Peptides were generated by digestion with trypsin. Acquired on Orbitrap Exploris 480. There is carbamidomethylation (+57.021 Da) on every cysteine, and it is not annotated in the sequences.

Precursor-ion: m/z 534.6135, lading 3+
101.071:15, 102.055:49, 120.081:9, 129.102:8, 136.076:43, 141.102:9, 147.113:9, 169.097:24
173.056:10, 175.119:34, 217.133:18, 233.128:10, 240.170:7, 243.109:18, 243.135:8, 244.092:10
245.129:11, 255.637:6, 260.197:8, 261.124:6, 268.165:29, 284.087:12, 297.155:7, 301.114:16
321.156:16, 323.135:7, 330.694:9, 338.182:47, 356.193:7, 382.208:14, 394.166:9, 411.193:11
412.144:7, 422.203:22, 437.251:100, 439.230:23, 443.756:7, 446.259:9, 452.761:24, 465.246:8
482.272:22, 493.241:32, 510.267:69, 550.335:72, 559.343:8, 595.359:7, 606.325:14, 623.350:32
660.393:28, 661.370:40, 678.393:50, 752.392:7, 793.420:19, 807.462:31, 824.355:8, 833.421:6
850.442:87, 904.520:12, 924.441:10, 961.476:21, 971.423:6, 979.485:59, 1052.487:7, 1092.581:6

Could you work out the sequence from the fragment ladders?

The precursor ion at m/z 534.6135 carries charge 3+, so its neutral mass is 1600.819 Da.

y ladder, starting at 19.018 for water plus a proton, read from the C-terminus:
y1 175.119: +156.101 = R
y2 338.182: +163.063 = Y
y3 437.251: +99.069 = V
y4 550.335: +113.084 = L/I
y5 678.393: +128.058 = Q
y6 793.420: +115.027 = D
y7 850.442: +57.022 = G
y8 979.485: +129.043 = E
The whole peptide (MH+) lies 622.34 above the last y ion, matching a gap (residues unknown)

Beginning at a proton (1.007), read the b ions from the N-terminus:
b2 169.097: +168.090 = a gap that could be A + P
b3 268.165: +99.068 = V
b4 382.208: +114.043 = N
b5 439.230: +57.022 = G
b6 510.267: +71.037 = A
b7 623.350: +113.083 = L/I
b8 752.392: +129.042 = E
b10 924.441: +172.049 = a gap that could be D + G

Reading, N- to C-terminus: [gap 168.090]VNGALEGDQLVYR (unresolved stretches are given as masses). L stands for leucine or isoleucine, which have the same mass.

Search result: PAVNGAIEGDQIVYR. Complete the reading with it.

Gap 168.090 -> PA (168.090)
Its calculated mass is 1600.821 Da, and the precursor gives 1600.819.

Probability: 0.99
Peak labels: 101.071 is immonium Q, 102.055 is immonium E, 136.076 is immonium Y, 141.102 is a2, 169.097 is b2, 173.056 is internal GD, 175.119 is y1, 240.170 is a3, 243.109 is internal NGA, 243.135 is internal IE, 244.092 is internal DQ, 268.165 is b3, 301.114 is internal GDQ, 321.156 is y2-NH3, 338.182 is y2, 356.193 is internal NGAI, 382.208 is b4, 422.203 is b5-NH3, 437.251 is y3, 439.230 is b5, 482.272 is a6, 493.241 is b6-NH3, 510.267 is b6, 550.335 is y4, 595.359 is a7, 606.325 is b7-NH3, 623.350 is b7, 661.370 is y5-NH3, 678.393 is y5, 752.392 is b8, 793.420 is y6, 833.421 is y7-NH3, 850.442 is y7, 924.441 is b10, 961.476 is y8-H2O, 979.485 is y8